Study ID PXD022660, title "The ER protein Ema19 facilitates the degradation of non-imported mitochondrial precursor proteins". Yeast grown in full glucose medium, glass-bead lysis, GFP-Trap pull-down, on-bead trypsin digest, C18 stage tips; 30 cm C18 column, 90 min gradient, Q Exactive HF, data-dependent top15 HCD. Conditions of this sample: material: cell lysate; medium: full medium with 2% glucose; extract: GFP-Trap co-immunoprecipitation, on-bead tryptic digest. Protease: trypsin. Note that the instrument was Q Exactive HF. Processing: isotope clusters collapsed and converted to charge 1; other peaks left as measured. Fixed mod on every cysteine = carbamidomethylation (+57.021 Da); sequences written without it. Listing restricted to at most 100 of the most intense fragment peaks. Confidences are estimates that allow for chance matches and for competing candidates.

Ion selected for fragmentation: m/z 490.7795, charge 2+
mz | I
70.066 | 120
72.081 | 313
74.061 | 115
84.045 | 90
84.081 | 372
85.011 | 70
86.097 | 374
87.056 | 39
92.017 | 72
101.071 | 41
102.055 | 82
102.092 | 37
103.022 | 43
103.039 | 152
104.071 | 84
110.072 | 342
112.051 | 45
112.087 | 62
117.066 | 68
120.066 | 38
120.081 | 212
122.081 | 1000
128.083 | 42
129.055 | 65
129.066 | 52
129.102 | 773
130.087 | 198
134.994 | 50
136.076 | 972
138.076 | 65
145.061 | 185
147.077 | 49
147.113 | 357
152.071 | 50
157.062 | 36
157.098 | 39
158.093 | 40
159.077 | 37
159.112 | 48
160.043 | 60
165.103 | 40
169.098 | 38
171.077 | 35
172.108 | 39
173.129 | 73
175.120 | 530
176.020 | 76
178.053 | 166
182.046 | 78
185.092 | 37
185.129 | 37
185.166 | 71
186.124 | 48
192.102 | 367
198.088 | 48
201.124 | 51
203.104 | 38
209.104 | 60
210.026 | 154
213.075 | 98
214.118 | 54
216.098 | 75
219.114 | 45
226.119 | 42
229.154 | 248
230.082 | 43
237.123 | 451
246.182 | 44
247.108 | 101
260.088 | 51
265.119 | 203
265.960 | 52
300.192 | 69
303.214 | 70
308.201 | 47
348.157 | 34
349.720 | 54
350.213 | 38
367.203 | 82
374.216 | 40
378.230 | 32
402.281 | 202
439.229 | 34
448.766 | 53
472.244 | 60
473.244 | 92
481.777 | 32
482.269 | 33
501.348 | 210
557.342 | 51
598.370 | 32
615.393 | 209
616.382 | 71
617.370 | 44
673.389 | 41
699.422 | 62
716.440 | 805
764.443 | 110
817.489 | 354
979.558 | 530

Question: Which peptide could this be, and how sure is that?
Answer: YTTNVVKR, 0.99

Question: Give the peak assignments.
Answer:
mz,ion
72.081,imm V
74.061,imm T
84.081,imm K-17
87.056,imm N
112.087,imm R-17
136.076,imm Y
158.093,y(1)-17
175.120,y(1)
237.123,a(2)
247.108,b(2)-18
265.119,b(2)
303.214,y(2)
308.201,y(5)^2+
348.157,b(3)-18
349.720,y(6)-18^2+
350.213,y(6)-17^2+
402.281,y(3)
481.777,precursor-18^2+
482.269,precursor-17^2+
501.348,y(4)
598.370,y(5)-17
615.393,y(5)
699.422,y(6)-17
716.440,y(6)
817.489,y(7)